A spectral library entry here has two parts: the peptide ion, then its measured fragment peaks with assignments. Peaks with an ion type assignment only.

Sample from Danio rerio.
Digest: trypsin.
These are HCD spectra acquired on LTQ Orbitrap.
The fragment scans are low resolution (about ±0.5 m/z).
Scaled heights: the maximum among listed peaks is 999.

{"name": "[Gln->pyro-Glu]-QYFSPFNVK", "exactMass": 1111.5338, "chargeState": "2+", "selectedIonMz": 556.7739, "ions": [[120.2, 416, "immonium F"], [136.2, 68, "immonium Y"], [147.0, 103, "y1"], [246.2, 82, "y2"], [247.1, 142, "a2"], [302.8, 284, "y5^2+"], [360.2, 155, "y3"], [394.1, 63, "a3"], [422.2, 132, "b3"], [491.2, 55, "b4-H2O"], [507.3, 117, "y4"], [508.3, 45, "y4 iso1"], [509.2, 146, "b4"], [604.3, 999, "y5"], [605.3, 311, "y5 iso1"], [673.4, 31, "y6-H2O"], [691.3, 392, "y6"], [692.3, 157, "y6 iso1"], [838.4, 69, "y7"], [839.5, 23, "y7 iso1"]]}
ID confidence: almost certain

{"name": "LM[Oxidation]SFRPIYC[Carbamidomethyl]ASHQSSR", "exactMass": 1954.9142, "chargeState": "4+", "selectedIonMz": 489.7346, "ions": [[136.1, 145, "immonium Y"], [243.1, 86, "b2-H2O"], [244.2, 99, "y2-H2O or b2-NH3"], [261.2, 67, "b2"], [307.8, 198, "y5^2+"], [349.2, 134, "y3"], [351.3, 100, "y6^2+"], [466.9, 108, "y8^2+"], [477.3, 280, "y4"], [478.3, 109, "y4 iso1"], [537.3, 154, "y13^3+"], [566.1, 999, "y14^3+ or b14^3+"], [614.9, 550, "y15^3+"], [701.3, 144, "y6"], [702.4, 61, "y6 iso1"], [772.3, 83, "y7"], [848.7, 42, "y14^2+"], [932.4, 59, "y8"], [933.4, 31, "y8 iso1"], [1095.5, 22, "y9"], [1096.5, 19, "y9 iso1"]]}
ID confidence: almost certain

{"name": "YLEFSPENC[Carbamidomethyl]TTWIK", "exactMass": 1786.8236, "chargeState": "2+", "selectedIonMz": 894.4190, "ions": [[147.1, 313, "y1"], [243.1, 258, "y2-NH3"], [249.2, 494, "a2"], [277.1, 398, "b2"], [406.3, 267, "b3"], [446.4, 158, "y3"], [618.5, 273, "y10^2+"], [808.3, 290, "y6"], [952.5, 155, "a8"], [1148.5, 999, "y9"], [1149.5, 266, "y9 iso1"], [1235.6, 462, "y10"], [1236.4, 193, "y10 iso1"], [1382.8, 187, "y11"]]}
ID confidence: almost certain